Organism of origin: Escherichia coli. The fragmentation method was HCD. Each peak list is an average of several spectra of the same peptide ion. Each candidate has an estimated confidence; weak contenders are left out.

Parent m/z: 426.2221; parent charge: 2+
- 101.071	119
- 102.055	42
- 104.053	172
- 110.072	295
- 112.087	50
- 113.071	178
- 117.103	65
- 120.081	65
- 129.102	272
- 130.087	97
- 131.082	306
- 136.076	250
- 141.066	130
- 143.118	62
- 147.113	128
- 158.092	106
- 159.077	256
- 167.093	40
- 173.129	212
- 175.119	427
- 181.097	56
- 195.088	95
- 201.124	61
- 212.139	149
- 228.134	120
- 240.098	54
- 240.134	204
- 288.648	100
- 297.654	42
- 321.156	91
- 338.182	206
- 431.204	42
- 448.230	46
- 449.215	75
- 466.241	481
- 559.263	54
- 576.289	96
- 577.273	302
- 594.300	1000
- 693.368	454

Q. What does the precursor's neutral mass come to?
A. 850.430 Da, where the mass equals 2 times (m/z − 1.00728).

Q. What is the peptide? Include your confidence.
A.
1. GTVQQYR	0.99

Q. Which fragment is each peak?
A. 101.071 (Q immonium) | 112.087 (R-NH3 immonium) | 131.082 (a_2) | 136.076 (Y immonium) | 141.066 (b_2-H2O) | 158.092 (y_1-NH3) | 159.077 (b_2) | 173.129 (int(TV-CO)) | 175.119 (y_1) | 201.124 (int(TV)) | 228.134 (int(VQ)) | 240.134 (b_3-H2O) | 297.654 (y_4^2+) | 321.156 (y_2-NH3) | 338.182 (y_2) | 448.230 (y_3-H2O) | 449.215 (y_3-NH3) | 466.241 (y_3) | 576.289 (y_4-H2O) | 577.273 (y_4-NH3) | 594.300 (y_4) | 693.368 (y_5)